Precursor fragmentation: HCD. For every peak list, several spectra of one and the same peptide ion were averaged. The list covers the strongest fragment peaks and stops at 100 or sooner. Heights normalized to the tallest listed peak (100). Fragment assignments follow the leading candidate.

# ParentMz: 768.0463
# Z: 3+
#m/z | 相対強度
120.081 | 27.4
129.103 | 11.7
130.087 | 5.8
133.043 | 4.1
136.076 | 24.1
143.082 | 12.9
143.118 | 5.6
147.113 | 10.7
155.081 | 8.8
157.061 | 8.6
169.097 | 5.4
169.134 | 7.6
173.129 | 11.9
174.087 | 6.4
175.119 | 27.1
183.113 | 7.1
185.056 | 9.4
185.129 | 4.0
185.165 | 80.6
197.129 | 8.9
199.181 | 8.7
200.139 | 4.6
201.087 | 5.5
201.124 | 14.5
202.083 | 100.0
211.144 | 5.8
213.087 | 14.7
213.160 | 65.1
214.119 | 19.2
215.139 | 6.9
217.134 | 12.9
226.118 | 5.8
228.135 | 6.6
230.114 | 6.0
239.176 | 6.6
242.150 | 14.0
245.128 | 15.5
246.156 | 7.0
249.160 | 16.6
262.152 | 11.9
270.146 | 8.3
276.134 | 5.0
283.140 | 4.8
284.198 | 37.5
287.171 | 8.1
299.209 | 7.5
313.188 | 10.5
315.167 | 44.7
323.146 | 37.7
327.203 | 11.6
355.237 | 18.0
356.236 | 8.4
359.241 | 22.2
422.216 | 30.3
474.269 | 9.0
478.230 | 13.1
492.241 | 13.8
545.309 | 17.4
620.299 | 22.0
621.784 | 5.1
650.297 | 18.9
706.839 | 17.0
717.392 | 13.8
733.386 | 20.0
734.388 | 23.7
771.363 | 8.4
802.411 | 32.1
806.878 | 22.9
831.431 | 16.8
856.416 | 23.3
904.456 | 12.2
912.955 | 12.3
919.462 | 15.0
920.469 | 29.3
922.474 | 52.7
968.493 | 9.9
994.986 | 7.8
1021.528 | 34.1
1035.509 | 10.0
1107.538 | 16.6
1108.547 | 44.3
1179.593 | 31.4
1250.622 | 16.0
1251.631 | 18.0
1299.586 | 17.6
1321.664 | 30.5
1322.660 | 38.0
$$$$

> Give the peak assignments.
- b2, 202.083
- b3, 315.167
- int. IVA, 284.198
- y1, 175.119
- imm(Y), 136.076
- y16²⁺, 856.416
- y15²⁺, 806.878
- y3, 359.241
- y12²⁺, 650.297
- y12, 1299.586
- y13²⁺, 706.839
- y8, 831.431
- y7, 717.392
- b4, 478.230
- y17²⁺, 912.955
- y9, 968.493
- b2-NH3, 185.056
- y4, 474.269
- y14²⁺, 771.363
- y5²⁺, 287.171
- y2, 246.156
- a2, 174.087
- y11²⁺, 621.784
- imm(C(cam)), 133.043

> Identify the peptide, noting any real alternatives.
SNIYIVAEIGC[Carbamidomethyl]NHNGSVDIAR (prob. 99%)

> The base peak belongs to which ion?
At m/z 202.083 the ion is b2, which denotes the first 2 residues (SN), charge 1+.